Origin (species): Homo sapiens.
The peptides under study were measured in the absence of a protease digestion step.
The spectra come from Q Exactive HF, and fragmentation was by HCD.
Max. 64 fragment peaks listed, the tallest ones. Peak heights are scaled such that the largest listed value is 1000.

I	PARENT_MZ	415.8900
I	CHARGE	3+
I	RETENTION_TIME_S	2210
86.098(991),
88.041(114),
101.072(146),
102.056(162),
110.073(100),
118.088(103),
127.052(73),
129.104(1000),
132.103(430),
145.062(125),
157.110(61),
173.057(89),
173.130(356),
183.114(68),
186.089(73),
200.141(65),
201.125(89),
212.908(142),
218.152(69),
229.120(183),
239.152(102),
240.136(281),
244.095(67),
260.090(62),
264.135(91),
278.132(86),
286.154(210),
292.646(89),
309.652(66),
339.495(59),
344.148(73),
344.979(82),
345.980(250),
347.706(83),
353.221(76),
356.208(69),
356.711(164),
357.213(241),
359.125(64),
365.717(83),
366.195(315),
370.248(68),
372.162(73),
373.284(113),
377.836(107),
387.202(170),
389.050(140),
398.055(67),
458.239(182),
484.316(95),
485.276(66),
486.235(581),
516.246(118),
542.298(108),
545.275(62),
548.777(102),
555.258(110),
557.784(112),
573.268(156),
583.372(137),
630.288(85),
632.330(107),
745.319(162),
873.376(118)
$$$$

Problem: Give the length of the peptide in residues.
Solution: Number of residues: 11.

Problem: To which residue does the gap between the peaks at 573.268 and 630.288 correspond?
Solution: Subtraction gives 57.020, which matches the residue mass of glycine (G) (57.021).

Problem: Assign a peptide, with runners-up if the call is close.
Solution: REEASGDQKLL (prob. 99%)

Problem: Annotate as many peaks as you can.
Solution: [(86.098, "immonium L/I"), (88.041, "immonium D"), (101.072, "immonium Q"), (102.056, "immonium E"), (132.103, "y1"), (260.090, "int. SGD"), (278.132, "b5-H2O 2+"), (286.154, "b2"), (370.248, "int. QKL"), (373.284, "y3"), (387.202, "a3"), (458.239, "a4"), (484.316, "y4-NH3"), (485.276, "int. DQKL"), (486.235, "b4"), (545.275, "y10 2+"), (548.777, "b10-H2O 2+"), (555.258, "b5-H2O"), (557.784, "b10 2+"), (573.268, "b5"), (630.288, "b6"), (745.319, "b7"), (873.376, "b8")]

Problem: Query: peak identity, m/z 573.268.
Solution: m/z 573.268 is labelled b5, which refers to the first 5 residues (REEAS), charge 1+.

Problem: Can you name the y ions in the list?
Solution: y1, y3 and y10.

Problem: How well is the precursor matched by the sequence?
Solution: Against the calculated m/z of 415.8860, the error is +9.7 ppm.